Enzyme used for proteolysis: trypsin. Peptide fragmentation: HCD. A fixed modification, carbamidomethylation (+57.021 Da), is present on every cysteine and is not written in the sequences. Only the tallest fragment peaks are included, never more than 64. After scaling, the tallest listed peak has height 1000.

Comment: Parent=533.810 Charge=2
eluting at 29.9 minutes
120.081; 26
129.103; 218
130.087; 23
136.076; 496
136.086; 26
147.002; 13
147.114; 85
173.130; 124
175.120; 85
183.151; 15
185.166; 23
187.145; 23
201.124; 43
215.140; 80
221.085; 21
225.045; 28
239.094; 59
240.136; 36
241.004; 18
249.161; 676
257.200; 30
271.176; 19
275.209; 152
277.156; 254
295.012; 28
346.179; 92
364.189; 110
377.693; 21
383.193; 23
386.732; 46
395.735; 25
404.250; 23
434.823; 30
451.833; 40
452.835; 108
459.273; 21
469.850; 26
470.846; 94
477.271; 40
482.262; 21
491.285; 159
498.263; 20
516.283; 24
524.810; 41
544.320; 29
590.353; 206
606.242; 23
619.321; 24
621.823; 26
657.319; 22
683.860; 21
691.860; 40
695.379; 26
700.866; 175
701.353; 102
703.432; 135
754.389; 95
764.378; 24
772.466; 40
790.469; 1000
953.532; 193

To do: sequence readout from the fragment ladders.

Taking the precursor at m/z 533.810 with its charge of 2+, we get a neutral mass of 1065.605 Da.

Reading from the C-terminal end, the y series starts at water plus a proton (19.018):
y1 147.114: +128.096 = K
y2 275.209: +128.095 = K
y3 404.250: +129.041 = E
y4 491.285: +87.035 = S
y5 590.353: +99.068 = V
y6 703.432: +113.079 = L/I
y7 790.469: +87.037 = S
y8 953.532: +163.063 = Y
The last y ion falls 113.08 short of MH+, which corresponds to L/I

b series from the N-terminal end, starting value H+ (1.007):
b2 277.156: +276.149 = a gap (could be L/I + Y, in either order)
b3 364.189: +87.033 = S
b4 477.271: +113.082 = L/I

The matched peptide is LYSLVSEKK, calculated mass 1065.607 Da. The masses do not tell L from I, so that choice is not read from the ladders.

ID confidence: probable
Matched peaks:
| m/z | ion |
|---|---|
| 129.103 | y1-H2O+ |
| 130.087 | y1-NH3+ |
| 136.076 | Y immonium |
| 147.114 | y1+ |
| 173.130 | internal SL-CO |
| 201.124 | internal SL |
| 249.161 | a2+ |
| 257.200 | y2-H2O+ |
| 275.209 | y2+ |
| 277.156 | b2+ |
| 346.179 | b3-H2O+ |
| 364.189 | b3+ |
| 386.732 | y7-H2O++ |
| 395.735 | y7++ |
| 404.250 | y3+ |
| 477.271 | b4+ |
| 491.285 | y4+ |
| 524.810 | prec-H2O++ |
| 590.353 | y5+ |
| 703.432 | y6+ |
| 772.466 | y7-H2O+ |
| 790.469 | y7+ |
| 953.532 | y8+ |